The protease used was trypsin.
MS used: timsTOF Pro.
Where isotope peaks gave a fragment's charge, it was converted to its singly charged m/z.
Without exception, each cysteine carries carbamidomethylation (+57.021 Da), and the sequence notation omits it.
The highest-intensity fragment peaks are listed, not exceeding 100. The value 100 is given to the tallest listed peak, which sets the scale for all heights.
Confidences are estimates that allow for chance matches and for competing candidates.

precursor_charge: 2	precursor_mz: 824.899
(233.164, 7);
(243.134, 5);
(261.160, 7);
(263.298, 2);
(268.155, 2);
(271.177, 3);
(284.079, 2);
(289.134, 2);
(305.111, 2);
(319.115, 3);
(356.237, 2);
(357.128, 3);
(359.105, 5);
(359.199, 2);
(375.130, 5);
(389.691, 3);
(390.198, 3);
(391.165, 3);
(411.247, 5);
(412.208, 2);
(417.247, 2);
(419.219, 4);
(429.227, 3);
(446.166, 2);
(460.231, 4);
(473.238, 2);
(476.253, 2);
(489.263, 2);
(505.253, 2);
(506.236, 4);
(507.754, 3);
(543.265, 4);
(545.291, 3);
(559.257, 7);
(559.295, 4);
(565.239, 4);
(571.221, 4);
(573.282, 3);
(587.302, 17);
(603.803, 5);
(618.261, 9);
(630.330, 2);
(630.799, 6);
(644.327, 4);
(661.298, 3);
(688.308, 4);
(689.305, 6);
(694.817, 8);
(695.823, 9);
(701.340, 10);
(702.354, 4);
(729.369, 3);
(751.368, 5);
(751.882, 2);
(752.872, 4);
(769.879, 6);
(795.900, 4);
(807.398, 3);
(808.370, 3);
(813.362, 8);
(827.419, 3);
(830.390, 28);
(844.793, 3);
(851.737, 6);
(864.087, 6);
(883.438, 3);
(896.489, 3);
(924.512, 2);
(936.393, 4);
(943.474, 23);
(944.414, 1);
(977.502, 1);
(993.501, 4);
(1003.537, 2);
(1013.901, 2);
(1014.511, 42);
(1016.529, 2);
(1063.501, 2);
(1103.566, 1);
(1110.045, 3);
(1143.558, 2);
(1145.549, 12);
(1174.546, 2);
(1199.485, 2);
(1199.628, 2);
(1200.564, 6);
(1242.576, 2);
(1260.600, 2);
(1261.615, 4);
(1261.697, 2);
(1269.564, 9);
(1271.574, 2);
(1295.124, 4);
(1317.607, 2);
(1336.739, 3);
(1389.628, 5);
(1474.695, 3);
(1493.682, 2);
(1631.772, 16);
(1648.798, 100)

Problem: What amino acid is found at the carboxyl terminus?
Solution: Arginine, symbol R.

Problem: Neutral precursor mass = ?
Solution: Applying (m/z − 1.00728) × 2 yields 1647.783 Da.

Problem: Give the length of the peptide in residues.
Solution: 14 residues long.

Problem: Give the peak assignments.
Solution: 233.164: a2+; 261.160: b2+; 390.198: b3+; 507.754: y9++; 573.282: y10++; 587.302: y5+; 618.261: b5-NH3+; 688.308: b6-H2O+; 689.305: b6-NH3+; 694.817: y12++; 701.340: y6+; 751.368: y13++; 813.362: y7-NH3+; 830.390: y7+; 943.474: y8+; 1014.511: y9+; 1145.549: y10+; 1242.576: y11-NH3+; 1474.695: b13+; 1648.798: prec+

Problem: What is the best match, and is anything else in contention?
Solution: FLENMALENHGFAR
Conf.: very high, 99%

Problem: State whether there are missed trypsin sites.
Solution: None present.